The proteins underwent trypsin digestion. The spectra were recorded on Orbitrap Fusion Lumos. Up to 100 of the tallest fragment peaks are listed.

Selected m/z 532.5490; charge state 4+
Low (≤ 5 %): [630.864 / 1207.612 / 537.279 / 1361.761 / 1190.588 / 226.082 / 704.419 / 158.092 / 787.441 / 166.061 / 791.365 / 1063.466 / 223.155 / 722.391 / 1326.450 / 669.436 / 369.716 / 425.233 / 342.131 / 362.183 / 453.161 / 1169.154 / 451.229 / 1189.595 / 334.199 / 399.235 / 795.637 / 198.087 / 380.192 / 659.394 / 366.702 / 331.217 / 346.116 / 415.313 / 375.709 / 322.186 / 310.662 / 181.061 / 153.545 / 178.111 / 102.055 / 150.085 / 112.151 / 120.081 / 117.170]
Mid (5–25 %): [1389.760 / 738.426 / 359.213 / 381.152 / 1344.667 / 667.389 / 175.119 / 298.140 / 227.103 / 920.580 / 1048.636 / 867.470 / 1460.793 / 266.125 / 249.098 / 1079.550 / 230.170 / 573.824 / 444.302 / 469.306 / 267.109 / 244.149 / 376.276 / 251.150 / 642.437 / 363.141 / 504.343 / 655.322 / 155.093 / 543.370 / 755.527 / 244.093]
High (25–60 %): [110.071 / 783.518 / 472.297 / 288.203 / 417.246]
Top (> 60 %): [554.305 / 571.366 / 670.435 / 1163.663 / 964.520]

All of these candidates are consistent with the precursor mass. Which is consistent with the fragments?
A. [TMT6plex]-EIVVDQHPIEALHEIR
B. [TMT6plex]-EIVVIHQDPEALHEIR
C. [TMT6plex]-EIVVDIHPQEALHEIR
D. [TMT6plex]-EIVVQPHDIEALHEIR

B, i.e. [TMT6plex]-EIVVIHQDPEALHEIR.

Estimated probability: 0.99
Peak identities: y4 at 554.305, b3 at 571.366, b4 at 670.435, b8 at 1163.663, y8 at 964.520, immonium H at 110.071, b5 at 783.518, b2 at 472.297, y2 at 288.203, y3 at 417.246, b10 at 1389.760, y6 at 738.426, b1 at 359.213, internal-HQD at 381.152, y11 at 1344.667, y5 at 667.389, y1 at 175.119, internal-PEA at 298.140, internal-PE at 227.103, b6 at 920.580, b7 at 1048.636, y7 at 867.470, b11 at 1460.793, internal-HQ at 266.125, internal-HE-H2O at 249.098, y9 at 1079.550, tag ion at 230.170, b8-NH3²⁺ at 573.824, a2 at 444.302, internal-HE at 267.109, internal-IH at 251.150, a4 at 642.437, a3 at 543.370, a5 at 755.527, internal-QD at 244.093, b9²⁺ at 630.864, y10 at 1207.612, y4-NH3 at 537.279, a10 at 1361.761, y10-NH3 at 1190.588, y1-NH3 at 158.092, b12²⁺ at 787.441, internal-IH-CO at 223.155, b11-NH3²⁺ at 722.391, y6²⁺ at 369.716, y7-H2O²⁺ at 425.233, internal-DPE at 342.131, internal-LHE-H2O at 362.183, internal-EALH at 451.229, y10-H2O at 1189.595, y5²⁺ at 334.199, y3-H2O at 399.235, internal-LHE at 380.192, a1 at 331.217, internal-ALH at 322.186, immonium E at 102.055